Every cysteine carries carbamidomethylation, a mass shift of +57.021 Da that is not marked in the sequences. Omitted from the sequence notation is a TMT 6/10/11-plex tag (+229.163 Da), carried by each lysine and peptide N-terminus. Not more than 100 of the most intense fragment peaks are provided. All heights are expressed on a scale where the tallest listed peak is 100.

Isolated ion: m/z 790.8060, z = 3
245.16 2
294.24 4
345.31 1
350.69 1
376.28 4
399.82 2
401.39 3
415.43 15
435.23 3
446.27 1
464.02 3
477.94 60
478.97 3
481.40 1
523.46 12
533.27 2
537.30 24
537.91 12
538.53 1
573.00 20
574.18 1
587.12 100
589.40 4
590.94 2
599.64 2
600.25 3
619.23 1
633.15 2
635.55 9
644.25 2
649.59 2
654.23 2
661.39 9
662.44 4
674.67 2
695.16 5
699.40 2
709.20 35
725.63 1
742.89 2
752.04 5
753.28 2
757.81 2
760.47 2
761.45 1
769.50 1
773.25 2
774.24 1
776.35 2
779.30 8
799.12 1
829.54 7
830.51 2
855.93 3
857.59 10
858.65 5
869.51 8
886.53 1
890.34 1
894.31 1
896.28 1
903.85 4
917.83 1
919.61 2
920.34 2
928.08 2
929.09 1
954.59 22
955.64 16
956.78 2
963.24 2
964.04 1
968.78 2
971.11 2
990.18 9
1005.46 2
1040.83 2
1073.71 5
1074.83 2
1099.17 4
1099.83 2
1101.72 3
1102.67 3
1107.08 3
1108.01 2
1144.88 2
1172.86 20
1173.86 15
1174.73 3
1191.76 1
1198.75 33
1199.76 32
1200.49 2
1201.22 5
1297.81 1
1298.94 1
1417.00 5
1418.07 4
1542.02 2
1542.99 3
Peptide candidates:
* KLEPFVPFPPVPEFLR	near certain, 99%
Mods: only the fixed ones
Chemical formula: C112[13C]8H182N22[15N]2O25
Explained intensity: 64%
Bonds covered: 10 of 15
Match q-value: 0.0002
Protein match: F-box domain-containing protein (PAPYR_180, A0ABQ8UV29)
Species: Paratrimastix pyriformis
Precursor neutral mass: 2369.396 Da
Order taken from the database: L2-E3, P10-V11, P12-E13, F14-R16
Peaks accounted for:
  294.24 b1++
  415.43 b3++
  435.23 y3+
  464.02 b4++
  477.94 y8++
  537.30 b5++
  587.12 b6++
  590.94 y10-H2O++
  635.55 b7++
  649.59 y11++
  661.39 y5+
  662.44 y5+ iso1
  709.20 b8++
  757.81 b9++
  829.54 b3+
  830.51 b3+ iso1
  857.59 y7+
  858.65 y7+ iso1
  954.59 y8+
  955.64 y8+ iso1
  1073.71 b5+
  1074.83 b5+ iso1
  1101.72 y9+
  1172.86 b6+
  1173.86 b6+ iso1
  1198.75 y10+
  1417.00 b8+
  1418.07 b8+ iso1

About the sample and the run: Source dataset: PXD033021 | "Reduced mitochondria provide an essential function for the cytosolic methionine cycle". The sample was obtained from Paratrimastix pyriformis. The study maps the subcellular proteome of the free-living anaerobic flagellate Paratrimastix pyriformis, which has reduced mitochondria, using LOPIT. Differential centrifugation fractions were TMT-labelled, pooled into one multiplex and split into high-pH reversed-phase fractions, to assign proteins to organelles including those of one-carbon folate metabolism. Recorded for this sample: material: cells; tmt channels: differential centrifugation subcellular fractions (LOPIT). Protease used: trypsin. Instrument = Orbitrap Fusion; fragmentation = CID. Fragments were measured at unit resolution, so match them within 0.5 m/z.